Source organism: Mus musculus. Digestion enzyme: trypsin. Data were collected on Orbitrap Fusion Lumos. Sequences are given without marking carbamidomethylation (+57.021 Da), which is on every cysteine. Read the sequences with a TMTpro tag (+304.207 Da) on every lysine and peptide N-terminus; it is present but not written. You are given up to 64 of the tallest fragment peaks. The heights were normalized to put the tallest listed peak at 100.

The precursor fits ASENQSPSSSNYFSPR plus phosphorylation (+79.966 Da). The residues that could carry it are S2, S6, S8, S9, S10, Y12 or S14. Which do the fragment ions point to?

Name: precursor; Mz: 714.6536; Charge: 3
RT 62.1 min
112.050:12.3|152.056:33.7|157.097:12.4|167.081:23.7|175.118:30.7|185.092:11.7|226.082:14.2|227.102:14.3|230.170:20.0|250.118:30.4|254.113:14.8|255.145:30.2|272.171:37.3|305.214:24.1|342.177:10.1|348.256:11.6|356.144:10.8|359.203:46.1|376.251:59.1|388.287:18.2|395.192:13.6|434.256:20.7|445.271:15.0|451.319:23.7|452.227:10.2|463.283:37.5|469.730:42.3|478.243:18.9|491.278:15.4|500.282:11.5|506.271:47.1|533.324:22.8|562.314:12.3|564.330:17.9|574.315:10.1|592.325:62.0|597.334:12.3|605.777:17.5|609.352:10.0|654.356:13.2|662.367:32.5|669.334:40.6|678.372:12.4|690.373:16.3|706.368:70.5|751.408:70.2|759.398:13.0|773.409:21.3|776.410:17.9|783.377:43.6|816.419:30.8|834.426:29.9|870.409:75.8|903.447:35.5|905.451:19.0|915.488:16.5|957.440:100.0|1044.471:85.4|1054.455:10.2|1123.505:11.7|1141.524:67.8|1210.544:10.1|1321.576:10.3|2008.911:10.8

It is S6, and not S8, that fits y(9) at 1044.471 and y(10) at 1141.524. Looking at y(8) at 957.440, y(9) at 1044.471 and y(10) at 1141.524, the match is with S6, not with S9. It is S6, and not S2, that fits b(2) at 463.283, b(3) at 592.325 and b(4) at 706.368. Site assignment: S6 (ASENQS[+79.9663]PSSSNYFSPR).

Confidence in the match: 99%
Identified fragments: int. PS-CO at 157.097 | int. PS-H2O at 167.081 | y(1) at 175.118 | int. PS at 185.092 | y(2)-NH3 at 255.145 | y(2) at 272.171 | whole tag at 305.214 | y(3)-NH3 at 342.177 | a(1) at 348.256 | y(3) at 359.203 | b(1) at 376.251 | b(2)-H2O at 445.271 | b(2) at 463.283 | y(4) at 506.271 | a(3) at 564.330 | b(3)-H2O at 574.315 | b(3) at 592.325 | y(11)-H3PO4²⁺ at 605.777 | y(5) at 669.334 | a(4) at 678.372 | b(4) at 706.368 | y(6) at 783.377 | b(5)-H2O at 816.419 | b(5) at 834.426 | y(7) at 870.409 | b(6)-H3PO4 at 903.447 | y(8) at 957.440 | y(9) at 1044.471 | y(10)-H2O at 1123.505 | y(10) at 1141.524 | y(11)-H3PO4 at 1210.544